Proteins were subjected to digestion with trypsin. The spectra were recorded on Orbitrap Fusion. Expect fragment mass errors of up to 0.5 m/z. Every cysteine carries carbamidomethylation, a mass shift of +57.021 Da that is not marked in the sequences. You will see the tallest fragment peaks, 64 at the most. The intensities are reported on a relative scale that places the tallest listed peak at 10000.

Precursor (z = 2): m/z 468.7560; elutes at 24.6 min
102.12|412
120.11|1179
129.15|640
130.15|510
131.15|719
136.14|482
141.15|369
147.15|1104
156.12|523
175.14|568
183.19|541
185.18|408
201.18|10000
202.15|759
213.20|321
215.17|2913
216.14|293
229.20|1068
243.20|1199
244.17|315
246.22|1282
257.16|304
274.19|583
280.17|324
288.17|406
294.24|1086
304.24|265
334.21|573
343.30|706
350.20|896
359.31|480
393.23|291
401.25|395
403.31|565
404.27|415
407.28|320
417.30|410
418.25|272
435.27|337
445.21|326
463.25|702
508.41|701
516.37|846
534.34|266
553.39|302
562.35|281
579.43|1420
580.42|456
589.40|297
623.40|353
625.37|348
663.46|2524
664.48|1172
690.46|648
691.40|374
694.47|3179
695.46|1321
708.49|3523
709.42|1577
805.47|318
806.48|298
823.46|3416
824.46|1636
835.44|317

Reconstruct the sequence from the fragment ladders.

Precursor m/z = 468.7560, charge = 2+, neutral mass = 935.497 Da.

Here is the y series, read from the C-terminus and starting from water plus a proton (19.018):
y1 147.15: +128.13 = K/Q
y2 294.24: +147.09 = F
y3 407.28: +113.04 = L/I
y4 508.41: +101.13 = T
y5 623.40: +114.99 = D
y6 694.47: +71.07 = A
y7 823.46: +128.99 = E
From the last y ion to the whole peptide (MH+): 113.04 = L/I

The match is the peptide LEADTLFK. Its calculated mass is 935.496 Da. Caveat: nothing in these steps tells L from I or K from Q.

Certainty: 0.99
Peak assignments: 823.46 [y7] | 694.47 [y6] | 215.17 [a2] | 824.46 [y7 M+1] | 695.46 [y6 M+1] | 243.20 [b2] | 120.11 [imm F] | 147.15 [y1] | 294.24 [y2] | 508.41 [y4] | 129.15 [y1-H2O] | 401.25 [a4] | 623.40 [y5] | 625.37 [b6-H2O] | 407.28 [y3] | 805.47 [y7-H2O]